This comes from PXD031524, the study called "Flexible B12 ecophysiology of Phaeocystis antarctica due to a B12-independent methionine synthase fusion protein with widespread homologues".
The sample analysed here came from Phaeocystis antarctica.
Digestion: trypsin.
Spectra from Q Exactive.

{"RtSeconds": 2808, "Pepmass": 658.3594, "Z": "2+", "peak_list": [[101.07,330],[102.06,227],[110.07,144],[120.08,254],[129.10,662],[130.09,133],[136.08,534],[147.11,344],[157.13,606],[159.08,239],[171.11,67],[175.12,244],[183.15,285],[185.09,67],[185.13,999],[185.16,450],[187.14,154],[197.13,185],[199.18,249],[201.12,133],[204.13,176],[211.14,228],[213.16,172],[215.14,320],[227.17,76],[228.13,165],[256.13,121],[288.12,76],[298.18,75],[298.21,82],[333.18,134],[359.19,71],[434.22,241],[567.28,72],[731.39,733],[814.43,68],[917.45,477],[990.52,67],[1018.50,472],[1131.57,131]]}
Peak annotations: 147.11 (y1 +K); 333.18 (y3 +GE); 434.22 (y4 +T); 731.39 (y7 +PSI); 917.45 (y9 +GE); 1018.50 (y10 +T); 185.13 (b2 +IA); 298.21 (b3 +I); 129.10 (y1-H2O); 130.09 (y1-NH3); 157.13 (a2); 159.08 (internal TG); 185.09 (internal PS); 187.14 (internal IT-CO); 197.13 (internal IT-H2O); 201.12 (internal SI); 215.14 (internal IT); 288.12 (internal TGE); 298.18 (internal PSI); 359.19 (internal SITG); 102.06 (imm(E))
Hits:
1) IAITGEPSITGEK: 0.99
PTMs: none | Theoretical neutral mass: 1314.7031 Da | Precursor mass error: +0.9 ppm | Matched intensity: 63% | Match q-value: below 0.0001 | Order taken from the database: I1-A2, G5-E6, P7-I9, G11-E12